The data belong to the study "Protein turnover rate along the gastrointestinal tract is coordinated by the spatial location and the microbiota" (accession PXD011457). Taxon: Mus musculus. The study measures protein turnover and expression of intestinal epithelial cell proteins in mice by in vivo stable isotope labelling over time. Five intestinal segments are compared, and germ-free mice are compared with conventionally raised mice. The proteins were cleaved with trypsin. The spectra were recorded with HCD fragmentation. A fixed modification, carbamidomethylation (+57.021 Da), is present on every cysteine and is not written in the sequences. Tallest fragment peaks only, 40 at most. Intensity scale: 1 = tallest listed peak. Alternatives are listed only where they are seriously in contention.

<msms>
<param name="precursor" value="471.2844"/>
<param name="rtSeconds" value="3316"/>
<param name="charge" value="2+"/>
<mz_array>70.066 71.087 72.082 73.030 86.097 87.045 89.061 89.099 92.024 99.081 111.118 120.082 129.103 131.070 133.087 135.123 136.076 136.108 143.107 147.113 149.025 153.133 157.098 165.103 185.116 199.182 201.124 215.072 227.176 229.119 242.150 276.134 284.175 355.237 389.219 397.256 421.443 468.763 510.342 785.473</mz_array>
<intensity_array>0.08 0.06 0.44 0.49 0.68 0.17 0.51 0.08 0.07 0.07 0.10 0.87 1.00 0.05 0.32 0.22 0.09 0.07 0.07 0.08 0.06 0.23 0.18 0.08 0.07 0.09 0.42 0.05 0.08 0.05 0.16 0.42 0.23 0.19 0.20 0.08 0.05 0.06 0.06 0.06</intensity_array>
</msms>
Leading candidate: GVFQILMK(+6)
Match confidence: good, 85%
Alternative assignments: another sequence or form - speculative, 15%
Formula: C38[13C]6H74N10O10S; Calculated mass: 940.5511 Da; Mass error: +3.3 ppm; Bond coverage: 5 of 7; From protein: Normal mucosa of esophagus-specific gene 1 protein (Nmes1, Q810Q5); Taxon: Mus musculus
Ions assigned: immonium V = 72.082; immonium L/I = 86.097; immonium F = 120.082; a2 = 129.103; y1-H2O = 135.123; y1-NH3 = 136.108; y1 = 153.133; b2 = 157.098; int. IL-CO = 199.182; int. IL = 227.176; int. QI = 242.150; int. FQ = 276.134; y2 = 284.175; int. QIL = 355.237; int. FQI = 389.219; y3 = 397.256; y4 = 510.342; y6 = 785.473